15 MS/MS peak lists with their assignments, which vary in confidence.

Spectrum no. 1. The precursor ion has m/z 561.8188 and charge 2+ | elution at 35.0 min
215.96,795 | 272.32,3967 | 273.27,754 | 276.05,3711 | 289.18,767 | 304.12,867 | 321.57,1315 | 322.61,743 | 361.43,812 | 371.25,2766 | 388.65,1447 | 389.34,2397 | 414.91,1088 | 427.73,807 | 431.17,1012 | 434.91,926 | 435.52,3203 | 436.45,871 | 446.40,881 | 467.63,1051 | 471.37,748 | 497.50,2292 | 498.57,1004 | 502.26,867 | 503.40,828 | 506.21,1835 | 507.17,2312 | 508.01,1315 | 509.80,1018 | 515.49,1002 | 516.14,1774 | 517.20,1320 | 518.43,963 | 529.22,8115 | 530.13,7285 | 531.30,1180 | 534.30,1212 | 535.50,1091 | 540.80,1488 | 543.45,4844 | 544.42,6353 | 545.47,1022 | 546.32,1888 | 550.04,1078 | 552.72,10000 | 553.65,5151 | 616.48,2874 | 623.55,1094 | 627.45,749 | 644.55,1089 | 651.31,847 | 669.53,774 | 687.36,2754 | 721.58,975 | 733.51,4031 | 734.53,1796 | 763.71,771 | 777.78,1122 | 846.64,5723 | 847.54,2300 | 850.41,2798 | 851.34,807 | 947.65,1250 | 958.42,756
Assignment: M(ox)KLNIAYPR as its M+1 isotope [90%]
Theoretical neutral mass: 1120.6063 Da
Bond coverage: 6 of 8
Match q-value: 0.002
Ions assigned: 552.72 precursor-H2O 2+ | 846.64 y7 | 733.51 y6 | 272.32 y2 | 276.05 b2 | 435.52 y3 | 616.48 b5 | 850.41 b7 | 371.25 b3-H2O | 687.36 b6 | 389.34 b3 | 847.54 y7 iso1 | 506.21 y4 | 734.53 y6 iso1 | 947.65 b8 | 436.45 y3 iso1 | 361.43 a3 | 851.34 b7 iso1 | 669.53 b6-H2O

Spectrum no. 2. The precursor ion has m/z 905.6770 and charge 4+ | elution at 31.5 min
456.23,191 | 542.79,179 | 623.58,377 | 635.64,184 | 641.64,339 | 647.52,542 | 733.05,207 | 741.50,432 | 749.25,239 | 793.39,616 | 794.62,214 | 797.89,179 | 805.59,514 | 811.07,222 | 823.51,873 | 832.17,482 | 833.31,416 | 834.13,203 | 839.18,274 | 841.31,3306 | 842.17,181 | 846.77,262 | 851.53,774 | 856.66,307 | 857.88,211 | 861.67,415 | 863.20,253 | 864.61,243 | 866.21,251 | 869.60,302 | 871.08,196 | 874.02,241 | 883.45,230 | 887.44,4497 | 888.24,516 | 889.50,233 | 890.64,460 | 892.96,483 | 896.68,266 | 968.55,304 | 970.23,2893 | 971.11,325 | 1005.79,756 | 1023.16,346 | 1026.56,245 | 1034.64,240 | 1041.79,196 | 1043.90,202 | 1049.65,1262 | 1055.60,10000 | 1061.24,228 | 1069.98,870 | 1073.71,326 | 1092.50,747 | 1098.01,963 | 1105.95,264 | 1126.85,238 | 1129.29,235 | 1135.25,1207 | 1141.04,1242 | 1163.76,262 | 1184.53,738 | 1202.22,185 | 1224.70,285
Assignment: AQQQPPREGLM(ox)NDQAPQEERQPTEESEPVQ(deam)R [35%]; else AQQQPPREGLM(ox)NDQAPQEERQPTEESEPVQR as its M+1 isotope [25%]; else AQQQPPREGLM(ox)NDQAPQEERQ(deam)PTEESEPVQR [20%]
Ions assigned, taking the likeliest candidate: 1055.60 y27 3+ | 841.31 b15 2+ | 970.23 y16 2+ | 1049.65 y27-H2O 3+ | 1141.04 y29 3+ | 1135.25 y29-H2O 3+ or y29-NH3 3+ | 1069.98 y18 2+ | 1184.53 y20 2+ | 889.50 b16 2+ | 456.23 b4

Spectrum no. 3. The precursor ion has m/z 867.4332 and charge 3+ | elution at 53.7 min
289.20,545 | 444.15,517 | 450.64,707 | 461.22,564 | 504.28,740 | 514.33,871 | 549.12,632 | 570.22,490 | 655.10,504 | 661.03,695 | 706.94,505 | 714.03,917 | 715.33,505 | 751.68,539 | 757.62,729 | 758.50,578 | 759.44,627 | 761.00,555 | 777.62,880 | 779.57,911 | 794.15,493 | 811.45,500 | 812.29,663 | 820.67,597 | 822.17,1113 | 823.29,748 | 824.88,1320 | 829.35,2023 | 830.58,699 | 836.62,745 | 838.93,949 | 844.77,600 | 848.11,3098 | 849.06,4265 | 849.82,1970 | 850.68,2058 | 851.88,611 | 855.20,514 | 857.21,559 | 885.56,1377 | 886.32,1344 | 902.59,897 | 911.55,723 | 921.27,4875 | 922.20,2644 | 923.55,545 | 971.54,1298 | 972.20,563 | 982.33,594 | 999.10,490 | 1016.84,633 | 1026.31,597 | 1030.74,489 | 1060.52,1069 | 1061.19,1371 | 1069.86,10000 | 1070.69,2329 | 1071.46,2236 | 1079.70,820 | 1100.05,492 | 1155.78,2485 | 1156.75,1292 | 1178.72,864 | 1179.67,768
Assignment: C(cam)QGDPTVAPPFHIVQTATEVFQR as its M+2 isotope [98%]
Theoretical neutral mass: 2597.2697 Da
Bond coverage: 9 of 22
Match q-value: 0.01
Ions assigned: 1069.86 y19 2+ | 921.27 y16 2+ | 1155.78 y21 2+ | 850.68 y7 | 829.35 b8 | 885.56 y15 2+ | 824.88 b15 2+ | 779.57 y6 | 1178.72 y10 | 1079.70 y9 | 1179.67 y10 iso1 | 461.22 b4 | 289.20 b2 | 444.15 b4-NH3 | 811.45 b8-H2O

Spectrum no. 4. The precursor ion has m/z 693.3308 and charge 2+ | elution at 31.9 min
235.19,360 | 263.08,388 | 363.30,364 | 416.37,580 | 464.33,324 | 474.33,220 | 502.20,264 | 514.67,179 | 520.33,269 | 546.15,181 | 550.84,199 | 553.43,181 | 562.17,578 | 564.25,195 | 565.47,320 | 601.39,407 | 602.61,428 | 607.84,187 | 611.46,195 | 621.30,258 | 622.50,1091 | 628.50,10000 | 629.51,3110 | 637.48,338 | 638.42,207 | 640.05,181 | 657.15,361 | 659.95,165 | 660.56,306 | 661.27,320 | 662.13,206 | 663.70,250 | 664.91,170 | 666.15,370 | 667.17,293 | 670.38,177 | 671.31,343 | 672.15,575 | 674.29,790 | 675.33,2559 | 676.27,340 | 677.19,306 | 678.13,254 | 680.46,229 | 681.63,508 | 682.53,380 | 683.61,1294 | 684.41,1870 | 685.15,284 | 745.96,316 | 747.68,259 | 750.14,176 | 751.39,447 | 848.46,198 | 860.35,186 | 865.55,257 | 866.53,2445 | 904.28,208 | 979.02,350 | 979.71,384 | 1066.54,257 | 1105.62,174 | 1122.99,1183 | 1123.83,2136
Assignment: YVGSIDQ(deam)GTTSTR [99%]
Theoretical neutral mass: 1384.6470 Da
Mass error: +0.0 ppm
Bond coverage: 9 of 12
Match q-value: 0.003
Ions assigned: 866.53 y8 | 1123.83 y11 | 684.41 precursor-H2O 2+ | 622.50 y6 | 751.39 y7 | 979.71 y9 | 363.30 y3 | 235.19 a2 | 464.33 y4 | 565.47 y5 | 520.33 b5 | 1066.54 y10

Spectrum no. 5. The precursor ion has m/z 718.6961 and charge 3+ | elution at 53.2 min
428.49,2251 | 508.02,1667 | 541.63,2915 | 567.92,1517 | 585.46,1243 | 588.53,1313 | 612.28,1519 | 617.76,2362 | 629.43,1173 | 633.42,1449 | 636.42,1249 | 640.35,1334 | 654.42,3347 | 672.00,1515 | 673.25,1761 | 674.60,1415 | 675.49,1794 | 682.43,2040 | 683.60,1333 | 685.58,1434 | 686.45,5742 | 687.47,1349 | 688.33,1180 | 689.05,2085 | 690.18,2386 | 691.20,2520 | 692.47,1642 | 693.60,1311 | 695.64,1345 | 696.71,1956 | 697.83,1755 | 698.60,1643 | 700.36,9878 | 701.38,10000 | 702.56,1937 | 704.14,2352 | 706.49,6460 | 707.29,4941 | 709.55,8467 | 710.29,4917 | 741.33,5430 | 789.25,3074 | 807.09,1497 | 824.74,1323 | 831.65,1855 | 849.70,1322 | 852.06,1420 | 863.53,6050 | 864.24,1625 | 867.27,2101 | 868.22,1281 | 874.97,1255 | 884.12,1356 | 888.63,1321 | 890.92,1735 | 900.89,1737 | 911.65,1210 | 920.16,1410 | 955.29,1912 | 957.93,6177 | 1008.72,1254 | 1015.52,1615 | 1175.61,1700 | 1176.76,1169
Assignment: EQYPDRIMMTFSIIPSPK as its M+1 isotope [99%]
Theoretical neutral mass: 2152.0697 Da
Bond coverage: 7 of 17
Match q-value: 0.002
Ions assigned: 863.53 b14 2+ | 741.33 y7 | 654.42 y6 | 789.25 b6 | 867.27 y15 2+ | 1015.52 b8-H2O | 807.09 b13 2+ | 633.42 b10 2+ or b5 | 888.63 y8 | 636.42 y6-H2O

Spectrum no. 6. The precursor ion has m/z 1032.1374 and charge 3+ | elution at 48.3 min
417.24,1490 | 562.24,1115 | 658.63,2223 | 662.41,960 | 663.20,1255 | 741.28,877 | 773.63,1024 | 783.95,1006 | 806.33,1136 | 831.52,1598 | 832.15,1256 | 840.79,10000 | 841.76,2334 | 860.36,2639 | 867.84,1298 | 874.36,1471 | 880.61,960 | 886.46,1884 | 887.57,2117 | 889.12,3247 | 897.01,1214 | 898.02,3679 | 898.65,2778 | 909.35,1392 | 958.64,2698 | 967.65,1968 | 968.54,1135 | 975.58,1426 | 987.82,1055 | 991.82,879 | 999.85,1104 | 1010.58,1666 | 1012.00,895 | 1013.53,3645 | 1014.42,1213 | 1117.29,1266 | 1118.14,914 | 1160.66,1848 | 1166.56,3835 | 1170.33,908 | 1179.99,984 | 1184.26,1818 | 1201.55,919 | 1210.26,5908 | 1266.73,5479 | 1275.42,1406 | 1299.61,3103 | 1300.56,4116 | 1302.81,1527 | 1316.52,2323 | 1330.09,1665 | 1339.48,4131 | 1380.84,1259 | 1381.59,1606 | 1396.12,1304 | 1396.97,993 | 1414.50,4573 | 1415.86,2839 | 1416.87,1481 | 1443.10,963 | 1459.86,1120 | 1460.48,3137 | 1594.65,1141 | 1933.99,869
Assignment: FWEVISDEHGVDPTGTYQGDSDLQLER as its M+1 isotope [50%]
Ions assigned: 840.79 y15 2+ | 1210.26 y22 2+ | 1266.73 y23 2+ | 1414.50 b12 | 1339.48 b24 2+ | 1166.56 y21 2+ | 898.02 y16 2+ | 889.12 y16-H2O 2+ | 1460.48 b26 2+ | 1299.61 b11 | 860.36 y7 | 1316.52 y24 2+ | 658.63 y5 | 967.65 b17 2+ | 1160.66 y10 | 1330.09 b24-H2O 2+ | 831.52 y15-H2O 2+ | 417.24 y3 | 975.58 y8 | 1275.42 b23 2+ | 1396.12 b25 2+ | 1380.84 y25 2+ | 1594.65 b14-H2O | 562.24 b4 | 773.63 y6 | 662.41 y11 2+ | 741.28 y13 2+ | 1933.99 b17

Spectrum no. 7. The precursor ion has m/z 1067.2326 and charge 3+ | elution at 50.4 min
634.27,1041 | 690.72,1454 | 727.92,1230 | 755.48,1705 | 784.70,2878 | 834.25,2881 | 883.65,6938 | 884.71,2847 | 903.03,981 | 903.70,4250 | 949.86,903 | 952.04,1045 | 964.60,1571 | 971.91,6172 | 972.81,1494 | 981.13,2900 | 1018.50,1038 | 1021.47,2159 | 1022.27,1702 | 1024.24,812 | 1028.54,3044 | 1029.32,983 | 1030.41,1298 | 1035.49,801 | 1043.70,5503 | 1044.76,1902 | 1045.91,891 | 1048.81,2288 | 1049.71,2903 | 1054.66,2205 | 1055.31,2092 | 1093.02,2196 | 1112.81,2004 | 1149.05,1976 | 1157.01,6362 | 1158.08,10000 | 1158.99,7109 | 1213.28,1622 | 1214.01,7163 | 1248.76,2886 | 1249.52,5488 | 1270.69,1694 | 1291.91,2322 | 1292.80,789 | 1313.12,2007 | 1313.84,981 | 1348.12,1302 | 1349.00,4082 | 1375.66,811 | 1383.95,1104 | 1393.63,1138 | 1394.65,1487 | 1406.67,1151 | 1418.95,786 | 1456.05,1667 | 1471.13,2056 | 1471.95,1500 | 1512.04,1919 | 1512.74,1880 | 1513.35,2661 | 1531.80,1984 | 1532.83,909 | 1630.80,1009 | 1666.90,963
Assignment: EQSSAAQAIQELHGSTALGPRPLFVSYALR as its M+2 isotope [80%]; else EQSSAAQAIQ(deam)ELHGSTALGPRPLFVSYALR as its M+1 isotope [5%]
Ions assigned, taking the likeliest candidate: 1157.01 y21 2+ | 971.91 y18 2+ | 1028.54 y19 2+ | 1248.76 y23 2+ | 1093.02 y20 2+ | 1471.13 y28 2+ | 1313.12 y24 2+ | 1512.74 b29 2+ | 1456.05 b28 2+ | 1213.28 y22 2+ | 1348.12 y25 2+ | 1393.63 b13 | 1383.95 y26 2+ | 952.04 y27 3+ | 903.03 y17 2+ or b18-H2O 2+ | 1375.66 y12 or b13-H2O

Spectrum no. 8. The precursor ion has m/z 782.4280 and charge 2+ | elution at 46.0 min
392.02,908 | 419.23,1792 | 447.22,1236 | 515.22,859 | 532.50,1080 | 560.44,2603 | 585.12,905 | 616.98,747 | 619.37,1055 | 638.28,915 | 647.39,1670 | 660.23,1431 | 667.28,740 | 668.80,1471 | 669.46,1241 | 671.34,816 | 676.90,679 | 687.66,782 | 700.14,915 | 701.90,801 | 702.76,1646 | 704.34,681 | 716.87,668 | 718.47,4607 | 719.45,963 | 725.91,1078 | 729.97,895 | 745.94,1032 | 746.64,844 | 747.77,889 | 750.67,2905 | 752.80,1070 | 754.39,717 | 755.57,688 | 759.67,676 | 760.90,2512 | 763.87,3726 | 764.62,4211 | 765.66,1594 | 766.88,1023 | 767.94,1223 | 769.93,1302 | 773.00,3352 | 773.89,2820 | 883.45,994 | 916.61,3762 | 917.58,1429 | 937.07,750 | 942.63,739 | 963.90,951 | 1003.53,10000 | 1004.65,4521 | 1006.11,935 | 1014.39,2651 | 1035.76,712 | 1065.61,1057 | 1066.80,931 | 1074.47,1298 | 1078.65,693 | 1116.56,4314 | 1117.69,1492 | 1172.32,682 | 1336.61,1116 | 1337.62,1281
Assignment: LLGYLSPNEALSASK as its M+1 isotope [60%]
Ions assigned: 1003.53 y10 | 1004.65 y10 iso1 | 1116.56 y11 | 916.61 y9 | 773.00 precursor-H2O 2+ | 560.44 b5 | 419.23 a4 | 647.39 b6 | 1117.69 y11 iso1 | 668.80 y13 2+ | 917.58 y9 iso1 | 447.22 b4 | 1336.61 y13 | 532.50 a5 | 619.37 a6 | 392.02 y4

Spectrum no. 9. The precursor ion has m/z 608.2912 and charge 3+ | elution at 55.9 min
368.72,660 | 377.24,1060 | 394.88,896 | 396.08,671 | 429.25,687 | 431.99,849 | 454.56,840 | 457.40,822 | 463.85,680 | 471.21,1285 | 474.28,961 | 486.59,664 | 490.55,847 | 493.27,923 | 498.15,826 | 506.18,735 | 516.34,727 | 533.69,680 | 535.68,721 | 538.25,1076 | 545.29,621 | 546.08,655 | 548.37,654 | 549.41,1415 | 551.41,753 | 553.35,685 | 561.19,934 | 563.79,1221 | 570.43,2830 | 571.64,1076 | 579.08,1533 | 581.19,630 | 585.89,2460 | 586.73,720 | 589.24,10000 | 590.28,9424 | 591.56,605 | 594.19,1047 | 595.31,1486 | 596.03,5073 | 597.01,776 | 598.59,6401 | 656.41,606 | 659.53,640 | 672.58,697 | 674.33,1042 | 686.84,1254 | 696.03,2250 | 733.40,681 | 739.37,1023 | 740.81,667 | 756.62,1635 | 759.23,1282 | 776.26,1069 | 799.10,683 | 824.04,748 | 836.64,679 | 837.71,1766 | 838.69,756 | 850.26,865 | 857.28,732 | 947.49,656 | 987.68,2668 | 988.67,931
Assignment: GTLC(cam)FGTIDTWLM(ox)YK as its M+1 isotope [99%]
Theoretical neutral mass: 1820.8477 Da
Bond coverage: 6 of 14
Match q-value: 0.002
Ions assigned: 570.43 y4 | 696.03 y11 2+ | 756.62 y5 | 776.26 y12 2+ | 594.19 y9 2+ | 739.37 y5-NH3 | 457.40 y3 | 553.35 y4-NH3 | 947.49 b9-H2O

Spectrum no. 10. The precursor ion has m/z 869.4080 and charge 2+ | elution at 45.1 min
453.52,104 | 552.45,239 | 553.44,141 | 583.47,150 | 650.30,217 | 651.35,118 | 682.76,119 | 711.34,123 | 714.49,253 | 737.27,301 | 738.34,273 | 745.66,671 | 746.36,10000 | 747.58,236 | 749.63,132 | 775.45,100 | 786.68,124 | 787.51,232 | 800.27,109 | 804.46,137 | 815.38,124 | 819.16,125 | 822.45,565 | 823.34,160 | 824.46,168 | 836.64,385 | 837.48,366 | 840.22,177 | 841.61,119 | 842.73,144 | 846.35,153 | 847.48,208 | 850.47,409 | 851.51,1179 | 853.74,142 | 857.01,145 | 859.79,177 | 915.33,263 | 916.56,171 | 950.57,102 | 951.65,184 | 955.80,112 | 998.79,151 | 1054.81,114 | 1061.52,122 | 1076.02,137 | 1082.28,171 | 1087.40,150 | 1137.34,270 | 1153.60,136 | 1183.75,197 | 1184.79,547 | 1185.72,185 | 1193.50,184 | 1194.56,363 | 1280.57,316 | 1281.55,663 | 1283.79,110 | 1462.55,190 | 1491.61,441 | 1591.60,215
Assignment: FVPISGWQ(deam)GDNM(ox)IEK [50%]; else FVPISGWQGDN(deam)M(ox)IEK [45%]
Ions assigned, taking the likeliest candidate: 746.36 y13 2+ | 1281.55 y11 | 822.45 y7 | 1491.61 y13 | 1194.56 y10 | 737.27 y13-H2O 2+ | 1137.34 y9 | 787.51 b7 | 650.30 y5 | 1591.60 b14 | 823.34 y7 iso1 | 651.35 y5 iso1

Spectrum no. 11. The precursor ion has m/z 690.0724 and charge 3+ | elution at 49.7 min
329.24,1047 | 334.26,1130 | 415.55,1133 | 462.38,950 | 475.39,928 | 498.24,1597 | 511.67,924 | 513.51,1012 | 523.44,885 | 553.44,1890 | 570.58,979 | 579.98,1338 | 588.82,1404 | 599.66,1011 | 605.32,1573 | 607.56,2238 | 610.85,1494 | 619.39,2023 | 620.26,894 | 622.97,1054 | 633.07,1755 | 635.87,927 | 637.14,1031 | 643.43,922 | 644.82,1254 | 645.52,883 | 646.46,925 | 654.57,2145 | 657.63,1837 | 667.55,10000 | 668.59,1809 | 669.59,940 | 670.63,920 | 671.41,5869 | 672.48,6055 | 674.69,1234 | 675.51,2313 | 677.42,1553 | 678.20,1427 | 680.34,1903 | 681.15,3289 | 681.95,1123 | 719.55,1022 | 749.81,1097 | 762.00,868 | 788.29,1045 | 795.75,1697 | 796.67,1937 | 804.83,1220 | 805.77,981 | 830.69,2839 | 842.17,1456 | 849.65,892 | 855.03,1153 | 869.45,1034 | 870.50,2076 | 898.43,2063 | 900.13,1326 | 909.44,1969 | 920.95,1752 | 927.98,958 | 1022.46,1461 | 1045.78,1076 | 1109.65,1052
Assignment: VAVDGKLLLISQYPQLGPR as its M+1 isotope [99%]
Theoretical neutral mass: 2066.1888 Da
Bond coverage: 7 of 18
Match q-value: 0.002
Ions assigned: 667.55 y6 | 830.69 y7 | 796.67 b8 | 553.44 b6-NH3 or y5-NH3 | 668.59 y6 iso1 | 842.17 y15 2+ | 579.98 y10 2+ | 749.81 y13 2+ or b14 2+ | 1045.78 y9 | 329.24 y3 | 570.58 y5 or b6 | 523.44 y9 2+

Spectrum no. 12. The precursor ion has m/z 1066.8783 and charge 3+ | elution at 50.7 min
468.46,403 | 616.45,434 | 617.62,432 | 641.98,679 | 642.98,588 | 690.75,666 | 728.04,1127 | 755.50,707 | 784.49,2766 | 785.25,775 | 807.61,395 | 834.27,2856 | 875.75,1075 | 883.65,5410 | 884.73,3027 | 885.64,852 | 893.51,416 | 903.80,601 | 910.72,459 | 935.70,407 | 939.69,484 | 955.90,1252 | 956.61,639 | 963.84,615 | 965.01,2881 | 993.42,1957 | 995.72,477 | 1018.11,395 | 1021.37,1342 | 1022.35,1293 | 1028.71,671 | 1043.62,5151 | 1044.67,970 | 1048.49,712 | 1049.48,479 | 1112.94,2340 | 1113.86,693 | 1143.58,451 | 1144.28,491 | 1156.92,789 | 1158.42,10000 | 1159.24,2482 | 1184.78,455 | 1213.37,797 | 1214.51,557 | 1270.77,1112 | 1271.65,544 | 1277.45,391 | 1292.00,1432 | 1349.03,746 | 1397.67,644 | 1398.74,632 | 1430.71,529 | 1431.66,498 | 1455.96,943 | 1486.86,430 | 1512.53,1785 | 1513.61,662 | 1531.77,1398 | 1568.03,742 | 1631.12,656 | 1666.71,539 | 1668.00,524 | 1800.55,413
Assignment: SRIHFNPTETTIGIVTC(cam)GGIC(cam)PGLNDVIR as its M+1 isotope [75%]; else SRIHFN(deam)PTETTIGIVTC(cam)GGIC(cam)PGLNDVIR [20%]
Ions assigned, taking the likeliest candidate: 1158.42 b21 2+ | 883.65 y8 | 1043.62 y9 | 834.27 b15 2+ | 784.49 b14 2+ | 993.42 b18 2+ | 1512.53 b28 2+ | 1292.00 b24 2+ | 1531.77 y14 | 1021.37 b19 2+ | 728.04 b13 2+ | 1270.77 y12 | 875.75 b16-H2O 2+ | 1044.67 y9 iso1 | 1455.96 b27 2+ | 1349.03 b25 2+ | 1568.03 b14 | 755.50 b6 | 1271.65 y12 iso1 | 1430.71 y13 | 1431.66 y13 iso1 | 616.45 y5 | 935.70 b8-H2O

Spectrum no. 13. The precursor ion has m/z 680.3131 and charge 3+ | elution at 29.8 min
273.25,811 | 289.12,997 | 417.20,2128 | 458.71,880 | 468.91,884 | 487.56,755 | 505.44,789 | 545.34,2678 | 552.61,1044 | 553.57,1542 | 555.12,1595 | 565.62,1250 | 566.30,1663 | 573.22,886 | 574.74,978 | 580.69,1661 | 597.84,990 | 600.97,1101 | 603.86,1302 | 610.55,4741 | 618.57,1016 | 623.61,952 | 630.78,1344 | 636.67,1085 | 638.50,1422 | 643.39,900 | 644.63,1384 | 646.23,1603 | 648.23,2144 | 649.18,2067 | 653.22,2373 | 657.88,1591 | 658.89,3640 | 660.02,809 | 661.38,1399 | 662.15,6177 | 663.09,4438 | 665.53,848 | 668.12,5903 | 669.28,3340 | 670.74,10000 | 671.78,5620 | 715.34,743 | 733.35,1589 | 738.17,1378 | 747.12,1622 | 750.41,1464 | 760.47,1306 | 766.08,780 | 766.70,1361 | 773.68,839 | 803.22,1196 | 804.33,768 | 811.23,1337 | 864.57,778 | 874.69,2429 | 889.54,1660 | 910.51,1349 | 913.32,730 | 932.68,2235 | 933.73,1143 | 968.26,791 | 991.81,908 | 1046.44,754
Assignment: LM(ox)KDGSDEVNNC(cam)IQQNR as its M+2 isotope [98%]
Theoretical neutral mass: 2035.9051 Da
Bond coverage: 8 of 16
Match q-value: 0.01
Ions assigned: 610.55 b11 2+ | 545.34 y4 | 648.23 b6 | 417.20 y3 | 747.12 b13 2+ | 553.57 b10 2+ | 811.23 b14 2+ | 289.12 y2 | 573.22 y9 2+ | 273.25 y4 2+ | 1046.44 y8

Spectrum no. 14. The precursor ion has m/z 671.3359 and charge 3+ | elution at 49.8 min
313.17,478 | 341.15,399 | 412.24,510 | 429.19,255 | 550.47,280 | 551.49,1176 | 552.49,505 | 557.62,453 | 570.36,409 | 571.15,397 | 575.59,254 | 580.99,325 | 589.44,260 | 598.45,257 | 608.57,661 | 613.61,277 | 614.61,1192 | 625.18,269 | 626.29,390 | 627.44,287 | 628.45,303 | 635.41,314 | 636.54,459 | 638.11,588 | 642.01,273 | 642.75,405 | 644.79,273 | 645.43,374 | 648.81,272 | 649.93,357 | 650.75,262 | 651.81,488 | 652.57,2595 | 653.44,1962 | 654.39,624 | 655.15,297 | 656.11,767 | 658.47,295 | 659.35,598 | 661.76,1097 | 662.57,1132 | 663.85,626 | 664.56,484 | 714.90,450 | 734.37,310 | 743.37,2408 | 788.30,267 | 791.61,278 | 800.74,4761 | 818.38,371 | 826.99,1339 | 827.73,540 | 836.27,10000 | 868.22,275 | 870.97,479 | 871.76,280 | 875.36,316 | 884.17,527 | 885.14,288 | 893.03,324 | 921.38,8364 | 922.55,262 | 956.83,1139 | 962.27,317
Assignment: VAGLADGTADDAVREFFTR as its M+1 isotope [99%]
Theoretical neutral mass: 2009.9807 Da
Bond coverage: 4 of 18
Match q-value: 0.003
Ions assigned: 836.27 y15 2+ | 921.38 y17 2+ | 800.74 y14 2+ | 826.99 y15-H2O 2+ | 614.61 y17 3+ | 956.83 y18 2+ | 412.24 b5 | 341.15 b4

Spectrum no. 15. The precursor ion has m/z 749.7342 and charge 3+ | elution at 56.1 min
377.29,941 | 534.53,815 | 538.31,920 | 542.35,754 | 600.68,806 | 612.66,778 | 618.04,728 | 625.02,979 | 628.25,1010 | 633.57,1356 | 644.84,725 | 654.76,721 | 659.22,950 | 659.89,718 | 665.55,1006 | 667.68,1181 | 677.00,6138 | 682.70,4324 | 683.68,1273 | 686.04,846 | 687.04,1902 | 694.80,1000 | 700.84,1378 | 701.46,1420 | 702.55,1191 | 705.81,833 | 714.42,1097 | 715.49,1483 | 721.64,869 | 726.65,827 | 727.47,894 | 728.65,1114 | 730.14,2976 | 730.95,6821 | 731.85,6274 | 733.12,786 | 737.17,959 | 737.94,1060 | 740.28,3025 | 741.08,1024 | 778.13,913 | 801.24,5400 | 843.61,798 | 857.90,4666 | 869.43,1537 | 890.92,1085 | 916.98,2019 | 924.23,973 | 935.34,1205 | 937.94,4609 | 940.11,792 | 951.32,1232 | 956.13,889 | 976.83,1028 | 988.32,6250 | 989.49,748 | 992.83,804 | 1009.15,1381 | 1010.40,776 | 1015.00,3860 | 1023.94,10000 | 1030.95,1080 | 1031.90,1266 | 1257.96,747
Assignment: SLATC(cam)IISAWTAKLPEETVR as its M+1 isotope [99%]
Theoretical neutral mass: 2245.1777 Da
Bond coverage: 8 of 19
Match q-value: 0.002
Ions assigned: 1023.94 y18 2+ | 988.32 y17 2+ | 801.24 y14 2+ | 857.90 y15 2+ | 937.94 y16 2+ | 682.70 y18 3+ | 730.14 y6 | 700.84 y12 2+ | 665.55 y11 2+

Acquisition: The sample is from Trypanosoma brucei. Digested with trypsin. Data were collected with CID fragmentation on LTQ Orbitrap. MS2 resolution: low (0.5 m/z tolerance).